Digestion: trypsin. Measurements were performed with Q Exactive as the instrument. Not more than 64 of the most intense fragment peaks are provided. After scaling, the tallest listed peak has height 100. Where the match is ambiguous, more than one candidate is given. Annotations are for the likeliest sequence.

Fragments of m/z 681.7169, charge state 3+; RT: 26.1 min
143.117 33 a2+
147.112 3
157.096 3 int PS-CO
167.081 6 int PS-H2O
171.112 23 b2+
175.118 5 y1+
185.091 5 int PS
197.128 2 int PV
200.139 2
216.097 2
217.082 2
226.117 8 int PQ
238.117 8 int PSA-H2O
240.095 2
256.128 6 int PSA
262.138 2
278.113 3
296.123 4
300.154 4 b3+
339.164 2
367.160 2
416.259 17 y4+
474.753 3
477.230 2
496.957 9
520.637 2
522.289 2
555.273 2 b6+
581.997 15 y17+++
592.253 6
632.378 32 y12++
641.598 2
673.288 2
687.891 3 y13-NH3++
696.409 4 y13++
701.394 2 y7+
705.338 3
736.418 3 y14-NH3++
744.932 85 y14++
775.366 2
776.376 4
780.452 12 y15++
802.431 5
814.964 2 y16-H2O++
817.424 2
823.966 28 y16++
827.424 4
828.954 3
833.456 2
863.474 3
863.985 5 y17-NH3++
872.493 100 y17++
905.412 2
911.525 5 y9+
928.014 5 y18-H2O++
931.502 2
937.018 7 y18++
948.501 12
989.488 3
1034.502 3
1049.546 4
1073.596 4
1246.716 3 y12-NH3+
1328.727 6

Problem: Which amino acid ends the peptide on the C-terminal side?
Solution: Arginine, symbol R.

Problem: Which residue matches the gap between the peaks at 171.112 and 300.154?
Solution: The separation is 129.042, consistent with glutamate (E) at residue mass 129.043.

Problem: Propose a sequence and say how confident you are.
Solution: GLEPSAPQPVRPLGLDGLAR - confident, 99%